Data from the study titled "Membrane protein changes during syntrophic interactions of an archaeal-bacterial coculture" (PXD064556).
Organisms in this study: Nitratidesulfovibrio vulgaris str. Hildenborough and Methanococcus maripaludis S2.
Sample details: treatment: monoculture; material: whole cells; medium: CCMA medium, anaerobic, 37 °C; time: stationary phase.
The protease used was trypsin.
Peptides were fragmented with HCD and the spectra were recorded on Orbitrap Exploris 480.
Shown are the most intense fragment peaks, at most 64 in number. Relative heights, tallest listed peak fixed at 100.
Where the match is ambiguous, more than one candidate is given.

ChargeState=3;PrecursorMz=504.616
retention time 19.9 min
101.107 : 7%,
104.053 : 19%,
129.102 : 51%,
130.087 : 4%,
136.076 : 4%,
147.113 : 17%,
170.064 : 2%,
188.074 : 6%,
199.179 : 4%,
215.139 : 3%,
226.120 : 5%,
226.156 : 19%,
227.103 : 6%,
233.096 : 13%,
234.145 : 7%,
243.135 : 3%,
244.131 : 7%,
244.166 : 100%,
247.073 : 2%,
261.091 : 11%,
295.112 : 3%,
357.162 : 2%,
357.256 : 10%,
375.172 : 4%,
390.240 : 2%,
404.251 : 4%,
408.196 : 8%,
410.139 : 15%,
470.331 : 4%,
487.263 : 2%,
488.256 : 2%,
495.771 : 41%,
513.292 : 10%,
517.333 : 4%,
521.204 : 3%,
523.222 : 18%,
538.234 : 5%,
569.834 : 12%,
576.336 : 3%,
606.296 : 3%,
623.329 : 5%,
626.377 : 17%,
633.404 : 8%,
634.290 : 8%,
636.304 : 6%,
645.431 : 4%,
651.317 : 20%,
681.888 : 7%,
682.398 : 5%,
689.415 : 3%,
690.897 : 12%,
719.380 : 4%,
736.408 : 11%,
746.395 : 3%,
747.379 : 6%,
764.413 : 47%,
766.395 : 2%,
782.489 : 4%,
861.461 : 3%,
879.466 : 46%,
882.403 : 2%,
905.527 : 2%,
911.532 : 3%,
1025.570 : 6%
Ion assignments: 147.113 [y1 +K], 234.145 [y2 +S], 404.251 [y4 +GI], 517.333 [y5 +I], 645.431 [y6 +K], 782.489 [y7 +H], 911.532 [y8 +E], 1025.570 [y9 +N], 513.292 [y9++], 569.834 [y10++ +I], 626.377 [y11++ +L], 690.897 [y12++ +E], 261.091 [b2 +ME], 487.263 [b4 +LI], 129.102 [y1-H2O], 130.087 [y1-NH3], 681.888 [y12-H2O++], 233.096 [a2], 101.107 [imm(K)], 104.053 [imm(M)]
Hits:
  MELINEHKIGISK - 0.99
Mods: none | Formula: C66H114N18O20S | Intensity explained: 31% | Cleavages seen: 11 of 12 | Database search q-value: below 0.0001 | Protein match: Rubrerythrin (MMP1136, Q6LY55) | Location: 1-13 | Species: Methanococcus maripaludis | Order not fixed by the main ion series: G10-I11
Another precursor seems to contribute: KDMYLLPK, charge 2, m/z 504.29; its peaks: 244.131 [b2], 244.166 [y2], 375.172 [b3], 470.331 [y4], 538.234 [b4], 651.317 [b5], 861.461 [b7], 879.466 [y7]